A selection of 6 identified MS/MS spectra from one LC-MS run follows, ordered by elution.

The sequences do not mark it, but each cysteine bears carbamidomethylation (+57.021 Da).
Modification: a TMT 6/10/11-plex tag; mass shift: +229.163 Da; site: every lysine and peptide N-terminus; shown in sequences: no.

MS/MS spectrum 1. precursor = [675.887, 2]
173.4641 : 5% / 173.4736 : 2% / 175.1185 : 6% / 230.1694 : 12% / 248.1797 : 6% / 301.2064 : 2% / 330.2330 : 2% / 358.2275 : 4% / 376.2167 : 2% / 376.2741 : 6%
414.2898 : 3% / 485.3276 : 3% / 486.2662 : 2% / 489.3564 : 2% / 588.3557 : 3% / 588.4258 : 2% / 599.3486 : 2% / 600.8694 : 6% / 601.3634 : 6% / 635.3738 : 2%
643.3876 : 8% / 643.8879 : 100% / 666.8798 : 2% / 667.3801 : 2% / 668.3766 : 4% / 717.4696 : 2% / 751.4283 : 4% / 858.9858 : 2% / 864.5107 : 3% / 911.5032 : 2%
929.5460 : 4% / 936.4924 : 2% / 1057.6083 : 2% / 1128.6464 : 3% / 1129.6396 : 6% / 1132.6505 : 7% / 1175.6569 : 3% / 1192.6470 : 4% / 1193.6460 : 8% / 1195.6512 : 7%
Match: QM[Oxidation]EEVLK (highly likely)
Source protein: Reductase-like protein (CTHT_0011490, G0S0W6)
Residues: 146-152
Taxon: Chaetomium thermophilum
Residues the ladder does not order: M2-E3
Fragment matches: 230.1694: intact tag; 330.2330: a1; 358.2275: b1; 376.2741: y1; 489.3564: y2; 588.4258: y3; 643.8879: parent-CH4SO²⁺; 666.8798: parent-H2O²⁺; 667.3801: parent-H2O²⁺ M+1; 717.4696: y4; 911.5032: b6-CH4SO; 929.5460: y6-CH4SO

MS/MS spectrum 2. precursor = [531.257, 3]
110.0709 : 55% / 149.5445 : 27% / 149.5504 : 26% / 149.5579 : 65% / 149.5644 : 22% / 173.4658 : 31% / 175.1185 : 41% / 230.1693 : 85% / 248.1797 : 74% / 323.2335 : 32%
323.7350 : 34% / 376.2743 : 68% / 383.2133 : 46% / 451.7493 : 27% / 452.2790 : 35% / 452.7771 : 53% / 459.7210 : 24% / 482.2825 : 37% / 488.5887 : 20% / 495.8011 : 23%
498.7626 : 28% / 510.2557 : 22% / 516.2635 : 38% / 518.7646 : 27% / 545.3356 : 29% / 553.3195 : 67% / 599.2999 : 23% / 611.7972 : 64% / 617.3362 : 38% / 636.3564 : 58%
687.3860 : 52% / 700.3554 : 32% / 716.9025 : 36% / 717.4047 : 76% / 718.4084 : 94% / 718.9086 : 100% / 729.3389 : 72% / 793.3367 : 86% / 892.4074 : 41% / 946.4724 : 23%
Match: M[Oxidation]WDDVM[Oxidation]AVHAR (almost certain)
Source protein: Peroxisomal hydratase-dehydrogenase-epimerase (CTHT_0039010, G0S3V4)
Residues: 408-418
Taxon: Chaetomium thermophilum
Residues the ladder does not order: M1-D4, H9-A10
Fragment matches: 110.0709: imm(H); 175.1185: y1; 230.1693: intact tag; 383.2133: y3; 482.2825: y4; 553.3195: y5; 636.3564: y6-CH4SO; 700.3554: y6; 729.3389: b4-CH4SO; 793.3367: b4; 892.4074: b5

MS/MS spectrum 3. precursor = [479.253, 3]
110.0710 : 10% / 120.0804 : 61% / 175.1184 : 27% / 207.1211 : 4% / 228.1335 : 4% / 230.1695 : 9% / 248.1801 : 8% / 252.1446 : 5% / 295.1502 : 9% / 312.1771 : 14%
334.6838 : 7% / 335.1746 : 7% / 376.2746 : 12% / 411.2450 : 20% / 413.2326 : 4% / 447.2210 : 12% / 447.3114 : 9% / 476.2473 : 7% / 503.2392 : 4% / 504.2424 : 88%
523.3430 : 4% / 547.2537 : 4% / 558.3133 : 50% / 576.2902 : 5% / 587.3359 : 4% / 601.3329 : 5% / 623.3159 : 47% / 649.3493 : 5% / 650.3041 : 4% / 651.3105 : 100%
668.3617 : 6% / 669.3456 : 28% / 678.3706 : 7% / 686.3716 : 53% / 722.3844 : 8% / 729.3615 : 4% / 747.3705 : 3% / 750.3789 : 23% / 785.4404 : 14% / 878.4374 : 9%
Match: GCGFVQFVHR (almost certain)
Source protein: RRM domain-containing protein (CTHT_0055850, G0SC42)
Residues: 305-314
Taxon: Chaetomium thermophilum
Residues the ladder does not order: G1-C2
Fragment matches: 110.0710: imm(H); 120.0804: imm(F); 175.1184: y1; 228.1335: internal VQ; 230.1695: intact tag; 295.1502: y2-NH3; 312.1771: y2; 335.1746: y5-NH3²⁺; 411.2450: y3; 447.2210: b2; 476.2473: a3; 504.2424: b3; 558.3133: y4; 623.3159: a4; 651.3105: b4; 669.3456: y5-NH3; 686.3716: y5; 722.3844: a5; 750.3789: b5; 785.4404: y6; 878.4374: b6

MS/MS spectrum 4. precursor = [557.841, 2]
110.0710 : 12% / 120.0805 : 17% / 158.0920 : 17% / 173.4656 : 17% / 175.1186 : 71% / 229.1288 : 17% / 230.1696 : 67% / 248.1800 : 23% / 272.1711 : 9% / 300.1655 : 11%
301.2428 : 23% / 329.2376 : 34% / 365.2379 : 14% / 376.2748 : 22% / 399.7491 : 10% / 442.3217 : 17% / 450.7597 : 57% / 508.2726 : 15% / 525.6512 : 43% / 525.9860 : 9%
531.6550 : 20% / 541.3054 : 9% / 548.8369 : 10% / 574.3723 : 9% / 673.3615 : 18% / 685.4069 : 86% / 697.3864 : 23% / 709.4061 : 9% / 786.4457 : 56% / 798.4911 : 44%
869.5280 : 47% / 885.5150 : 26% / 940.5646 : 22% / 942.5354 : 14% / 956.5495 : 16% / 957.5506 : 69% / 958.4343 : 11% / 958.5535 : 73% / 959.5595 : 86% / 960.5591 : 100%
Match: VLDQLAAR (almost certain)
Source protein: Dynamin-like GTPase MGM1, mitochondrial (MGM1, G0SGC7)
Residues: 589-596
Taxon: Chaetomium thermophilum
Residues the ladder does not order: D3-Q4
Fragment matches: 158.0920: y1-NH3; 175.1186: y1; 229.1288: y2-NH3; 230.1696: intact tag; 300.1655: y3-NH3; 301.2428: a1; 329.2376: b1; 442.3217: b2; 541.3054: y5-NH3; 548.8369: parent-H2O²⁺; 673.3615: y6; 685.4069: b4; 786.4457: y7; 798.4911: b5; 869.5280: b6; 940.5646: b7

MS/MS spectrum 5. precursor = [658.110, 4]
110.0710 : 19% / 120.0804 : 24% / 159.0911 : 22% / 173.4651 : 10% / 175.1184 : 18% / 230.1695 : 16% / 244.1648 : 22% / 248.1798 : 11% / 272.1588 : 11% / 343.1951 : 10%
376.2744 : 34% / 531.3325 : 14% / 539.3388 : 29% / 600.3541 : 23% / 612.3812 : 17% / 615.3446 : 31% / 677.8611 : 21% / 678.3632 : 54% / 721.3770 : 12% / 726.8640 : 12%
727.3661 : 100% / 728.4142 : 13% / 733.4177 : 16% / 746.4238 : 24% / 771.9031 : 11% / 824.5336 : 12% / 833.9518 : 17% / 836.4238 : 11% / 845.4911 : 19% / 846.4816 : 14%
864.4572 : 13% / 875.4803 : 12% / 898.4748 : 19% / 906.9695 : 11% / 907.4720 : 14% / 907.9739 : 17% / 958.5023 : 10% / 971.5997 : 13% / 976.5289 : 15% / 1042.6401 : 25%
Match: STLQSVIETHINNVMGHYK (almost certain)
Source protein: Beta-xylanase (CTHT_0050050, G0SBF1)
Residues: 121-139
Taxon: Chaetomium thermophilum
Residues the ladder does not order: S1-L3, Q4-S5, H10-N13, G16-H17
Fragment matches: 110.0710: imm(H); 230.1695: intact tag; 343.1951: internal TLQ; 376.2744: y1; 531.3325: b3; 539.3388: y2; 721.3770: y10²⁺; 728.4142: b5-H2O; 733.4177: y4; 746.4238: b5; 771.9031: y11²⁺; 833.9518: b13²⁺; 836.4238: y12²⁺; 845.4911: b6; 864.4572: y5

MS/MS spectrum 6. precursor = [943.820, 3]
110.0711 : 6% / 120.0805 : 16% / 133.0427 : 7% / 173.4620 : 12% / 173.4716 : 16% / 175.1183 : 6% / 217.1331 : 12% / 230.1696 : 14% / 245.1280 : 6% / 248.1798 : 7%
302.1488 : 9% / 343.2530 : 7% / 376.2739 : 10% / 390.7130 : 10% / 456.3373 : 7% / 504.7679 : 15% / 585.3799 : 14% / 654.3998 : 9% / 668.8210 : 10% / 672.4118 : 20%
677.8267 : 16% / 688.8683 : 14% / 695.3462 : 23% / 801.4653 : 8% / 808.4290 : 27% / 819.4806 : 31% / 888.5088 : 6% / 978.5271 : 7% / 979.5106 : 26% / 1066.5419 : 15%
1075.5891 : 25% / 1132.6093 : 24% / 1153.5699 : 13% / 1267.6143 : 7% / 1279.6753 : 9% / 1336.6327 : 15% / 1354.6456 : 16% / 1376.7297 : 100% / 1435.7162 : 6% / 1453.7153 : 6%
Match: ILESFCSSNSVPFGPGILGQTYAR (almost certain)
Source protein: Aminopeptidase-like protein (CTHT_0065300, G0SG74)
Residues: 361-384
Taxon: Chaetomium thermophilum
Residues the ladder does not order: G16-I17, G19-A23
Fragment matches: 120.0805: imm(F); 133.0427: imm(C(cam)); 175.1183: y1; 217.1331: internal PF-CO; 230.1696: intact tag; 245.1280: internal PF; 302.1488: internal PFG; 343.2530: b1; 456.3373: b2; 585.3799: b3; 654.3998: b4-H2O; 672.4118: b4; 688.8683: y13²⁺; 695.3462: y6; 801.4653: b5-H2O; 808.4290: y7; 819.4806: b5; 978.5271: y9; 979.5106: b6; 1066.5419: b7; 1075.5891: y10; 1132.6093: y11; 1153.5699: b8; 1267.6143: b9; 1279.6753: y12; 1336.6327: b10-H2O; 1354.6456: b10; 1376.7297: y13; 1435.7162: b11-H2O; 1453.7153: b11

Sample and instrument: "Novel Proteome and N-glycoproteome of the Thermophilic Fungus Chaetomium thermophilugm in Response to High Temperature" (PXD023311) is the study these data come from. The sample originates from Thermochaetoides thermophila. Sample details: strain: CGMCC 3.17990; material: mycelium; medium: CCM medium; time: 3 days growth; temperature: 30, 50 and 55 °C mixed in one TMT set; fraction: 12. Digest: trypsin. MS2 spectra: HCD, acquired on Q Exactive Plus.